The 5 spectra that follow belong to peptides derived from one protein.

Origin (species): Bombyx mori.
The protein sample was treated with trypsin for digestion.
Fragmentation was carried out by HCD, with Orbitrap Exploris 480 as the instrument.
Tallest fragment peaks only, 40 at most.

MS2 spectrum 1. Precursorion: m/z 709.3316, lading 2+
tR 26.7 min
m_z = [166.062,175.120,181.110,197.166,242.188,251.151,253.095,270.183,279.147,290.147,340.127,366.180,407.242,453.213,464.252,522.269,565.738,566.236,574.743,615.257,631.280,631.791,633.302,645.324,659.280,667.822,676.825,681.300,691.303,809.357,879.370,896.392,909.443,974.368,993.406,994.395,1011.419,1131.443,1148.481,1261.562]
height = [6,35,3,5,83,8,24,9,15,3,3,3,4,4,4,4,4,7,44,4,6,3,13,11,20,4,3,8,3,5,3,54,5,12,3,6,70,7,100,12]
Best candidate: [+43.0058]-IIHDSQNNYDR - fairly high
Explained peaks: 175.120 [y1 +R], 290.147 [y2 +D], 453.213 [y3 +Y], 681.300 [y5 +NN], 809.357 [y6 +Q], 896.392 [y7 +S], 1011.419 [y8 +D], 1148.481 [y9 +H], 574.743 [y9²⁺], 1261.562 [y10 +I], 631.280 [y10²⁺], 270.183 [b2 +[+43.0058]-II], 407.242 [b3 +H], 522.269 [b4 +D], 879.370 [y7-NH3], 993.406 [y8-H2O], 994.395 [y8-NH3], 1131.443 [y9-NH3], 565.738 [y9-H2O²⁺], 242.188 [a2], 251.151 [int IH], 253.095 [int HD], 340.127 [int HDS], 366.180 [int IHD]

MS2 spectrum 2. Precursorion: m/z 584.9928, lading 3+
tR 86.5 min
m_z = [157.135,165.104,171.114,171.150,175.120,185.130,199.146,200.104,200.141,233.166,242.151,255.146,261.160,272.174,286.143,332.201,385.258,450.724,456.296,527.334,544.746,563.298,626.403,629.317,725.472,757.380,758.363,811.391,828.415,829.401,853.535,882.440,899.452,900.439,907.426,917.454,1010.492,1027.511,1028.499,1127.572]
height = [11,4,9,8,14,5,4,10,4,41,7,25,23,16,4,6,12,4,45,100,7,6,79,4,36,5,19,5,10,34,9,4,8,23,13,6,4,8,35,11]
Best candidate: KIQ[+0.9840]EEEAAQVVAALPR - fairly high
Explained peaks: 175.120 [y1 +R], 272.174 [y2 +P], 385.258 [y3 +L], 456.296 [y4 +A], 527.334 [y5 +A], 626.403 [y6 +V], 725.472 [y7 +V], 853.535 [y8 +Q], 629.317 [b5], 758.363 [b6 +E], 829.401 [b7 +A], 900.439 [b8 +A], 450.724 [b8²⁺], 1028.499 [b9 +Q], 1127.572 [b10 +V], 255.146 [y2-NH3], 811.391 [b7-H2O], 1010.492 [b9-H2O], 157.135 [int AL-CO], 171.114 [int VA], 171.150 [int VV-CO], 185.130 [int AL], 199.146 [int VV], 200.104 [int AQ], 242.151 [int VAA]

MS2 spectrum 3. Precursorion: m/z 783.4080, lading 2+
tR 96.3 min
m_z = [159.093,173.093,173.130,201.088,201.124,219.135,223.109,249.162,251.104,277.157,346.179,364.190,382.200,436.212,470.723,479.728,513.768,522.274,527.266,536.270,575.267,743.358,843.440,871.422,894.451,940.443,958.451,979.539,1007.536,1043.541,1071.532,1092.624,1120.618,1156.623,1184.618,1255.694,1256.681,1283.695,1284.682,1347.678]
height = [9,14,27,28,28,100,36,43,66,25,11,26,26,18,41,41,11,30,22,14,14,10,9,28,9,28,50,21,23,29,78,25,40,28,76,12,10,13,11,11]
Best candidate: AEAM[+15.9949]RPAQSILYSL - high
Explained peaks: 219.135 [y2 +SL], 382.200 [y3 +Y], 201.088 [b2 +AE], 575.267 [b5 +AM[+15.9949]R], 743.358 [b7 +PA], 871.422 [b8 +Q], 436.212 [b8²⁺], 958.451 [b9 +S], 479.728 [b9²⁺], 1071.532 [b10 +I], 536.270 [b10²⁺], 1184.618 [b11 +L], 1347.678 [b12 +Y], 201.124 [y2-H2O], 364.190 [y3-H2O], 894.451 [b9-CH4SO], 940.443 [b9-H2O], 470.723 [b9-H2O²⁺], 1007.536 [b10-CH4SO], 527.266 [b10-H2O²⁺], 1120.618 [b11-CH4SO], 173.093 [a2], 1043.541 [a10], 1156.623 [a11], 223.109 [int YS-CO], 249.162 [int LY-CO], 251.104 [int YS], 277.157 [int LY]

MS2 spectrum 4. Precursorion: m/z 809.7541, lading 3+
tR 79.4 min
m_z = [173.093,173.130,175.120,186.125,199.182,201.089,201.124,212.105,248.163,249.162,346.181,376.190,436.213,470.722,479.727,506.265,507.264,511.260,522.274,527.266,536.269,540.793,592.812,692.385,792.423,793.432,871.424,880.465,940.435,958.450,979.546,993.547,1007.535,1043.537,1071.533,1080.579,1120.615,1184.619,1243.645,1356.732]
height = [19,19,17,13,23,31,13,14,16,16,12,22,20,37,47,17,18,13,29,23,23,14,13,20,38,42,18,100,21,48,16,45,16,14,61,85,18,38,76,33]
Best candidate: AEAM[+15.9949]RPAQSILYSLSTK[+57.0215]QMTK - fairly high / AEAMRP[+15.9949]AQSILYSLSTK[+57.0215]QMTK - very low
Positional isomers that this scan does not fully resolve.
Explained peaks, taking the likeliest candidate: 248.163 [y2 +TK], 507.264 [y4 +QM], 692.385 [y5 +K[+57.0215]], 793.432 [y6 +T], 880.465 [y7 +S], 993.547 [y8 +L], 1080.579 [y9 +S], 540.793 [y9²⁺], 1243.645 [y10 +Y], 1356.732 [y11 +L], 201.089 [b2 +AE], 871.424 [b8], 436.213 [b8²⁺], 958.450 [b9 +S], 479.727 [b9²⁺], 1071.533 [b10 +I], 536.269 [b10²⁺], 1184.619 [b11 +L], 592.812 [b11²⁺], 940.435 [b9-H2O], 470.722 [b9-H2O²⁺], 1007.535 [b10-CH4SO], 527.266 [b10-H2O²⁺], 1120.615 [b11-CH4SO], 173.093 [a2], 1043.537 [a10], 173.130 [int SI-CO], 201.124 [int SI]

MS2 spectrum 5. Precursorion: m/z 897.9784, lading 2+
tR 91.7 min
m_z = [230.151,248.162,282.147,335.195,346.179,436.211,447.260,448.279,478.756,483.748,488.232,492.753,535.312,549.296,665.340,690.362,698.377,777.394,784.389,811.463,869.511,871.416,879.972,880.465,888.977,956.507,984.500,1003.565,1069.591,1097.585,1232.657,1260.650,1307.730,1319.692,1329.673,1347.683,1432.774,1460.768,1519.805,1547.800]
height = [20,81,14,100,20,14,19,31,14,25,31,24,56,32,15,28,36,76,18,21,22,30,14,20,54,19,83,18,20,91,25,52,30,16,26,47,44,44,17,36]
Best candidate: EAMRPAQSILYSLSTK - high
Explained peaks: 248.162 [y2 +TK], 335.195 [y3 +S], 448.279 [y4 +L], 535.312 [y5 +S], 698.377 [y6 +Y], 811.463 [y7 +L], 1307.730 [y12], 488.232 [b4], 784.389 [b7 +PAQ], 871.416 [b8 +S], 436.211 [b8²⁺], 984.500 [b9 +I], 492.753 [b9²⁺], 1097.585 [b10 +L], 549.296 [b10²⁺], 1260.650 [b11 +Y], 1347.683 [b12 +S], 1460.768 [b13 +L], 1547.800 [b14 +S], 230.151 [y2-H2O], 483.748 [b9-H2O²⁺], 1329.673 [b12-H2O], 665.340 [b12-H2O²⁺], 956.507 [a9], 1069.591 [a10], 1232.657 [a11], 1319.692 [a12], 1432.774 [a13], 1519.805 [a14], 888.977 [p-H2O²⁺]

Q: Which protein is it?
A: Vitellogenin (A0A8R2M827).